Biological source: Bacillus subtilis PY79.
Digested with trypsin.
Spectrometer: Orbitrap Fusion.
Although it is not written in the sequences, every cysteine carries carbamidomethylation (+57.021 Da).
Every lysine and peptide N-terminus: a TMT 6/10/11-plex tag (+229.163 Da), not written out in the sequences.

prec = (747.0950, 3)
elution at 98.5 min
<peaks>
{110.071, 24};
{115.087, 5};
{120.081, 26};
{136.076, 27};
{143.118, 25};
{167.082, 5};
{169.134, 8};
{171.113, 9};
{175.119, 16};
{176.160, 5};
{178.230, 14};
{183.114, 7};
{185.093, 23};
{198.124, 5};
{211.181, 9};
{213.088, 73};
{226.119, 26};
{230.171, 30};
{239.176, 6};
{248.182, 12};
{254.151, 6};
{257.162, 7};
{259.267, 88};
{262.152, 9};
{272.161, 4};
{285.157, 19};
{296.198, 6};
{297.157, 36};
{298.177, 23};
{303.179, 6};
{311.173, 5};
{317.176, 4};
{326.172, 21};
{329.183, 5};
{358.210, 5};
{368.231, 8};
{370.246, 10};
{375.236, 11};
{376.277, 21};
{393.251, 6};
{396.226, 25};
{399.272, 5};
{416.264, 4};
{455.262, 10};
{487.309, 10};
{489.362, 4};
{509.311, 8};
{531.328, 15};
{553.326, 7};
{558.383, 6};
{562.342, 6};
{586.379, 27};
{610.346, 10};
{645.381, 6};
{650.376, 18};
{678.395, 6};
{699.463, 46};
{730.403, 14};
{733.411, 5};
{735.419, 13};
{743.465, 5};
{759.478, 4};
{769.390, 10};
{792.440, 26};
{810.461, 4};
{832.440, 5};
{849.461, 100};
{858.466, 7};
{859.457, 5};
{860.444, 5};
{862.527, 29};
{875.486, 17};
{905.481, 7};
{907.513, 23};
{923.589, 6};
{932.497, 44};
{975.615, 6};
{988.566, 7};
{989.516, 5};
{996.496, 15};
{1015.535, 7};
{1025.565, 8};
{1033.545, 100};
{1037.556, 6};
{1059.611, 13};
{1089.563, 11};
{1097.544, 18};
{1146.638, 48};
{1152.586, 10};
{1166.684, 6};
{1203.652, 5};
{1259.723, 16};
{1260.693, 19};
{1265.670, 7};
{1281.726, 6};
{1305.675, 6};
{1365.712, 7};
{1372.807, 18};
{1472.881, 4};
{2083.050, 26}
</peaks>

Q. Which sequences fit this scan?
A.
1. LSGVLYILDEPSIGLHQR [firm]

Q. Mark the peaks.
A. 699.46 [b5]; 230.17 [tag ion]; 862.53 [b6]; 136.08 [imm(Y)]; 586.38 [b4]; 110.07 [imm(H)]; 907.51 [y8]; 175.12 [y1]; 487.31 [b3]; 610.35 [y5]; 553.33 [y4]; 975.62 [b7]; 558.38 [a4]; 303.18 [y2]; 810.46 [y7]